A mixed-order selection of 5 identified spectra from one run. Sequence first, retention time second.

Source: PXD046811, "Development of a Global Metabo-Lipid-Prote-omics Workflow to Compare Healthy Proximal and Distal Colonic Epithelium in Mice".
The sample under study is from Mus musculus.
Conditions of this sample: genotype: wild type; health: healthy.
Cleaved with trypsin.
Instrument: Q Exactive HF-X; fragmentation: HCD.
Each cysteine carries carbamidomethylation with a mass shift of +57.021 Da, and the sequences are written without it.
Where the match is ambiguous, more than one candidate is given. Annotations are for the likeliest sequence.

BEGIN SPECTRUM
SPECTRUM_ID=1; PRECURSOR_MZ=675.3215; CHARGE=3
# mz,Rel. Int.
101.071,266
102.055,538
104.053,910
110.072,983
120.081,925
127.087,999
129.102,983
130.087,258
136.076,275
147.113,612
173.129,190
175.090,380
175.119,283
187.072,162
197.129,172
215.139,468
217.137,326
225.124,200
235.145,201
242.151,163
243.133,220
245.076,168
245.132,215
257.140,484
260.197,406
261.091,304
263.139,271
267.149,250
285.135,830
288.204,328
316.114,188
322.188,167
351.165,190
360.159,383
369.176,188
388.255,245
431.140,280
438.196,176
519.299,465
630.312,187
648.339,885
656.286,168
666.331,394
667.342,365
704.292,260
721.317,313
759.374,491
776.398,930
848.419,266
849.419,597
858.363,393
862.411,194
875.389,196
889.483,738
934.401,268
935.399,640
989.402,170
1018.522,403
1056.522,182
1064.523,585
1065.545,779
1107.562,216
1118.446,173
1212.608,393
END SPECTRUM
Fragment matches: 147.113 -> y1 +K; 260.197 -> y2 +L; 388.255 -> y3 +Q; 519.299 -> y4 +M; 648.339 -> y5 +E; 776.398 -> y6 +Q; 889.483 -> y7 +L; 1018.522 -> y8 +E; 704.292 -> b6; 875.389 -> b7 +K[Carbamyl]; 438.196 -> b7^2; 129.102 -> y1-H2O; 130.087 -> y1-NH3; 759.374 -> y6-NH3; 858.363 -> b7-NH3; 989.402 -> b8-NH3; 1118.446 -> b9-NH3; 175.090 -> a2; 101.071 -> immonium Q; 102.055 -> immonium E; 104.053 -> immonium M
Hits:
1) AMKDEEK[Carbamyl]MELQEMQLK (prob. 0.90)
Elution time: 73.0 minutes

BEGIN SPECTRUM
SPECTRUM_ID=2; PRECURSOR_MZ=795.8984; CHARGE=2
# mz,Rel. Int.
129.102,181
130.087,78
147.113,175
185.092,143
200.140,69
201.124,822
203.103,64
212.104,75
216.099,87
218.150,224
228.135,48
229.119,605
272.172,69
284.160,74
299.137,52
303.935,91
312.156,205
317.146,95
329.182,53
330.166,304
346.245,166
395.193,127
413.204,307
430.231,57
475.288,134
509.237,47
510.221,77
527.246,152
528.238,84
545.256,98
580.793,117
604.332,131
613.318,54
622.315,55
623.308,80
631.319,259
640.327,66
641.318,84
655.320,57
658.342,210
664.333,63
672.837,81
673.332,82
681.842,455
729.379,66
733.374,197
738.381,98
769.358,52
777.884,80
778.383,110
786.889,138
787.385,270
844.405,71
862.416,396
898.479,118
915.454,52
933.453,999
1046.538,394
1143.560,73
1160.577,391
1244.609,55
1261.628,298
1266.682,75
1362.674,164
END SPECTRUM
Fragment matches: 147.113 -> y1 +K; 218.150 -> y2 +A; 346.245 -> y3 +K; 475.288 -> y4 +E; 604.332 -> y5 +E; 733.374 -> y6 +E; 862.416 -> y7 +E; 933.453 -> y8 +A; 1046.538 -> y9 +L; 1160.577 -> y10 +N; 580.793 -> y10^2; 1261.628 -> y11 +T; 631.319 -> y11^2; 1362.674 -> y12 +T; 681.842 -> y12^2; 738.381 -> y13^2 +L; 229.119 -> b2 +DL; 330.166 -> b3 +T; 545.256 -> b5 +TN; 658.342 -> b6 +L; 729.379 -> b7 +A; 129.102 -> y1-H2O; 130.087 -> y1-NH3; 200.140 -> y2-H2O; 844.405 -> y7-H2O; 1143.560 -> y10-NH3; 1244.609 -> y11-NH3; 622.315 -> y11-H2O^2; 672.837 -> y12-H2O^2; 673.332 -> y12-NH3^2; 312.156 -> b3-H2O; 413.204 -> b4-H2O; 527.246 -> b5-H2O; 640.327 -> b6-H2O; 641.318 -> b6-NH3; 201.124 -> a2; 786.889 -> precursor-H2O^2; 787.385 -> precursor-NH3^2; 185.092 -> int(TT-H2O); 203.103 -> int(TT); 216.099 -> int(TN); 228.135 -> int(NL); 299.137 -> int(TTN-H2O); 317.146 -> int(TTN); 329.182 -> int(TNL); 430.231 -> int(LTTN)
Hits:
1) DLTTNLAEEEEKAK (prob. 0.99)
Elution time: 60.0 minutes

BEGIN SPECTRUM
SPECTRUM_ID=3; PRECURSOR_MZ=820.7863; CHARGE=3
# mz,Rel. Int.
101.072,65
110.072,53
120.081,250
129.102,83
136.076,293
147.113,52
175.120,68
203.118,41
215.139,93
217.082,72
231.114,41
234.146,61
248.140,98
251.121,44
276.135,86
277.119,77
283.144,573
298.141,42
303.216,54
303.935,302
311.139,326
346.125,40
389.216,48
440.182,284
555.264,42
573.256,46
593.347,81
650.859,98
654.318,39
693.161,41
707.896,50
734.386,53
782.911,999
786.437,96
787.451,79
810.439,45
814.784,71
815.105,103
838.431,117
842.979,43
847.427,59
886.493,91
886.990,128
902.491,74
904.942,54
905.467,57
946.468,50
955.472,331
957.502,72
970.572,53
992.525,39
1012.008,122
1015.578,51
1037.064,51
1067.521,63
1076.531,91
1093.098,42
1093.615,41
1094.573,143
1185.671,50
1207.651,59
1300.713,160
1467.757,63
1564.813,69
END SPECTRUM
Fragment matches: 175.120 -> y1 +R; 303.216 -> y2 +K; 902.491 -> y7; 1015.578 -> y8 +L; 1185.671 -> y10 +GL; 593.347 -> y10^2; 1300.713 -> y11 +N[Deamidated]; 650.859 -> y11^2; 786.437 -> y14^2 +GTI; 842.979 -> y15^2 +I; 886.493 -> y16^2 +S; 1093.098 -> y20^2; 276.135 -> b2 +QF; 389.216 -> b3 +I; 101.072 -> a1; 248.140 -> a2; 814.784 -> precursor-H2O^3; 815.105 -> precursor-NH3^3; 120.081 -> immonium F; 886.990 -> y16^2 M+1
Hits:
1) QFINSVSIGTIN[Deamidated]GLLDELLEKR (prob. 0.99)
Elution time: 118.1 minutes

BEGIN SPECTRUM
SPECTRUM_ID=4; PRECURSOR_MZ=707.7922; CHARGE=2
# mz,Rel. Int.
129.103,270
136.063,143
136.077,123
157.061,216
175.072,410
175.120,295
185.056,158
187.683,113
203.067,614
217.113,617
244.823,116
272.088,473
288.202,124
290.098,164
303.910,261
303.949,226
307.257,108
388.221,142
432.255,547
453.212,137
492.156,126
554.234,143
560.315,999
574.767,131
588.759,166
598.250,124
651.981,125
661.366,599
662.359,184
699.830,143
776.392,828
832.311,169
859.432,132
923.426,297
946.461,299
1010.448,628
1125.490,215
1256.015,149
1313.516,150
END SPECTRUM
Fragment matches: 175.120 -> y1 +R; 288.202 -> y2 +I; 432.255 -> y4 +GS; 560.315 -> y6 +GA; 661.366 -> y7 +T; 776.392 -> y8 +D; 923.426 -> y9 +M[Oxidation]; 1010.448 -> y10 +S; 1125.490 -> y11 +D; 203.067 -> b2 +DS; 290.098 -> b3 +S; 492.156 -> b5 +DS; 859.432 -> y9-CH4SO; 453.212 -> y9-H2O^2; 946.461 -> y10-CH4SO; 554.234 -> y11-H2O^2; 598.250 -> y12-NH3^2; 185.056 -> b2-H2O; 272.088 -> b3-H2O; 175.072 -> a2
Hits:
1) DSSDSM[Oxidation]DTGAGSIR (prob. 0.99)
Elution time: 31.0 minutes

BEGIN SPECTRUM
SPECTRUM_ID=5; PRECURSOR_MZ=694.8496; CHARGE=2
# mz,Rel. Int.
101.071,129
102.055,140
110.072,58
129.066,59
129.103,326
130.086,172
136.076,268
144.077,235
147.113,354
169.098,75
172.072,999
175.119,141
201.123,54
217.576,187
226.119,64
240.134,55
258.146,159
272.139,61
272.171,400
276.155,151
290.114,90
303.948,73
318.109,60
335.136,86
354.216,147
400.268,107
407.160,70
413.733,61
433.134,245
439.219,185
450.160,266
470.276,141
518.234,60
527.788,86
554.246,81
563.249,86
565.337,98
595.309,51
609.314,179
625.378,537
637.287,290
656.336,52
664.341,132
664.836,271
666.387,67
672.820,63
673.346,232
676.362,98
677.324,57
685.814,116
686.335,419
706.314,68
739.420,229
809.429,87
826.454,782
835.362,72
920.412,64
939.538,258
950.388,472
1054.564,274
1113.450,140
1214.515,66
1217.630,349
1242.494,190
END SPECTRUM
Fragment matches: 175.119 -> y1 +R; 272.171 -> y2 +P; 400.268 -> y3 +K; 625.378 -> y5 +PQ; 739.420 -> y6 +N; 826.454 -> y7 +S; 413.733 -> y7^2; 939.538 -> y8 +I; 470.276 -> y8^2; 1054.564 -> y9 +D; 527.788 -> y9^2; 1217.630 -> y10 +Y; 609.314 -> y10^2; 172.072 -> b1 +[Carbamyl]-Q; 335.136 -> b2 +Y; 450.160 -> b3 +D; 563.249 -> b4 +I; 809.429 -> y7-NH3; 318.109 -> b2-NH3; 433.134 -> b3-NH3; 144.077 -> a1; 686.335 -> precursor-NH3^2; 201.123 -> int(IS); 226.119 -> int(PQ); 354.216 -> int(PQK); 101.071 -> immonium Q; 136.076 -> immonium Y
Hits:
1) [Carbamyl]-QYDISNPQKPR (prob. 0.85)
2) other (prob. 0.15)
Elution time: 43.7 minutes